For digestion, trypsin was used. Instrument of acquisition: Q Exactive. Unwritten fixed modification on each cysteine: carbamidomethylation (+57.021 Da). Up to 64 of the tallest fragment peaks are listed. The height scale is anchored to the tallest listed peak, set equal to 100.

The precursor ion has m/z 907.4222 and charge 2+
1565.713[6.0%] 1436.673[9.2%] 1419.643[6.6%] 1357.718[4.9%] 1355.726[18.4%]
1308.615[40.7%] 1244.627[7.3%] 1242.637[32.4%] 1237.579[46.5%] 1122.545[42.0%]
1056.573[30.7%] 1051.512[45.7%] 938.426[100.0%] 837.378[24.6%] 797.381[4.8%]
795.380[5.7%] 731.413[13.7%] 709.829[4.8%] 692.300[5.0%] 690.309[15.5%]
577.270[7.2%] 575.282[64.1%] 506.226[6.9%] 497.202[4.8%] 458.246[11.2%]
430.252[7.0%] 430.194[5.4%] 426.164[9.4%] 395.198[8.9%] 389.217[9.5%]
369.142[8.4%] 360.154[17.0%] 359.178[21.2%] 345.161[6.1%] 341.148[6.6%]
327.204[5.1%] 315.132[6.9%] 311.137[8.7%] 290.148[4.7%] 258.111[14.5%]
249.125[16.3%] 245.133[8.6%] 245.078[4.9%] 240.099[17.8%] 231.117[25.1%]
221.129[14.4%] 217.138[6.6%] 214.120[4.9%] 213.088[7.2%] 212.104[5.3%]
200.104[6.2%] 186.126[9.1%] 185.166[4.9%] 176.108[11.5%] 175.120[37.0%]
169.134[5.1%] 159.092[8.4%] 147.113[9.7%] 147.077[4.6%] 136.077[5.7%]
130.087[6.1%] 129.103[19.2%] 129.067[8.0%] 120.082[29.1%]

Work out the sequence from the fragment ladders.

Precursor: m/z 907.4222; charge: 2+; neutral mass: 1812.830 Da.

y ladder (C-terminus first), start = water + proton (19.018):
y1 175.120: +156.102 = R
y2 290.148: +115.028 = D
y3 389.217: +99.069 = V
y? 575.282: +186.065 = a gap that fits W, or A + D, or E + G (order open)
y? 690.309: +115.027 = D
y? 837.378: +147.069 = F
y? 938.426: +101.048 = T
y? 1051.512: +113.086 = L/I
y? 1122.545: +71.033 = A
y? 1237.579: +115.034 = D
y? 1308.615: +71.036 = A
y? 1436.673: +128.058 = Q
y? 1565.713: +129.040 = E
Subtracting the last y ion from MH+: 248.12 = a gap that fits F + T (order open)

From a start of one proton (1.007), the b ions read from the N-terminal end:
b2 249.125: +248.118 = a gap that fits F + T (order open)
b4 506.226: +257.101 = a gap that fits A + W, or C(+57.02) + P, or E + Q (order open)
b5 577.270: +71.044 = A

These singly charged ions give only part of the sequence: <248.118>EQADALTFD<186.065>VDR. Any L could be I.

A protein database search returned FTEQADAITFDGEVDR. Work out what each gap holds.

FT accounts for the 248.118 gap (calc. 248.116).
GE accounts for the 186.065 gap (calc. 186.064).
Calculated mass 1812.817 Da; observed 1812.830 Da.

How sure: secure
Peak labels: 938.426: y8, 575.282: y5, 1237.579: y11, 1051.512: y9, 1122.545: y10, 1308.615: y12, 175.120: y1, 120.082: imm(F), 231.117: b2-H2O, 837.378: y7, 240.099: internal EQ-H2O, 360.154: b3-H2O, 249.125: b2, 690.309: y6, 258.111: internal EQ, 221.129: a2, 389.217: y3, 1436.673: y13, 577.270: b5, 506.226: b4, 315.132: internal QAD, 1419.643: y13-NH3, 200.104: internal QA, 1565.713: y14, 430.194: internal TEQA, 709.829: y13-H2O++, 290.148: y2